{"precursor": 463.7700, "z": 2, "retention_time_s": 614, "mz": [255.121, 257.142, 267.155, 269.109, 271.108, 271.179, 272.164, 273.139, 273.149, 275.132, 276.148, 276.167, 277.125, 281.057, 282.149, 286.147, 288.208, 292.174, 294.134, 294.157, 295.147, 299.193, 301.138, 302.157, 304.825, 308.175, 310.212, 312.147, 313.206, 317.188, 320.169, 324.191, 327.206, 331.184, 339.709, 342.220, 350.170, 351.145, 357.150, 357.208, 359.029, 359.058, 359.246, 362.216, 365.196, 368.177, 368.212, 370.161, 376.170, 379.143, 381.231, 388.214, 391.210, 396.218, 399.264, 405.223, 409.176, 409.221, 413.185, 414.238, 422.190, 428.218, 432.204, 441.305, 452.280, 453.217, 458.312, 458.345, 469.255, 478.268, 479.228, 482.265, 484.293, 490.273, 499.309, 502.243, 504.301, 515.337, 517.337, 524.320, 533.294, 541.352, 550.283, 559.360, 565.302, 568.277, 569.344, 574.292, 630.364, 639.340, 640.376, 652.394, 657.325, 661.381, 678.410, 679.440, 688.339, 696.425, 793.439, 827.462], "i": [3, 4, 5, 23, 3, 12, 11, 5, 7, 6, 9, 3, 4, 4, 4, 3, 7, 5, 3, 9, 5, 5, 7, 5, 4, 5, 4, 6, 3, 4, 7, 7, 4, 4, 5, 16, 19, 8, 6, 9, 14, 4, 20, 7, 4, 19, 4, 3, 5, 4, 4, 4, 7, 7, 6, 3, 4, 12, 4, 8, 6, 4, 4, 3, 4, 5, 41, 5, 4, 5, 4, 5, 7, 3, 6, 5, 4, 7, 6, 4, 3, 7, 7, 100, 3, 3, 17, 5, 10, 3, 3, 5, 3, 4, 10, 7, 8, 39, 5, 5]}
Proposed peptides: {"VMHTVALR": 0.99}
Error: +9.4 ppm
Explained intensity: 48%
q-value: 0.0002
Precursor neutral mass: 925.525 Da
Residues the ladder does not order: L7-R8
Fragment annotation: 288.208: y2, 359.246: y3, 458.312: y4, 559.360: y5, 696.425: y6, 827.462: y7, 414.238: y7²⁺, 368.177: b3, 639.340: b6, 320.169: b6²⁺, 271.179: y2-NH3, 342.220: y3-NH3, 541.352: y5-H2O, 678.410: y6-H2O, 339.709: y6-H2O²⁺, 405.223: y7-H2O²⁺, 350.170: b3-H2O, 550.283: b5-H2O, 269.109: internal MH, 272.164: internal TVA, 370.161: internal MHT, 409.221: internal HTVA

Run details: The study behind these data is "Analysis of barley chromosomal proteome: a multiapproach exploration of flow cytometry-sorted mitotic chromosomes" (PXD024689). Species of origin: Hordeum vulgare. Recorded for this sample: strain: Morex. The digesting enzyme was trypsin. Acquired on maXis.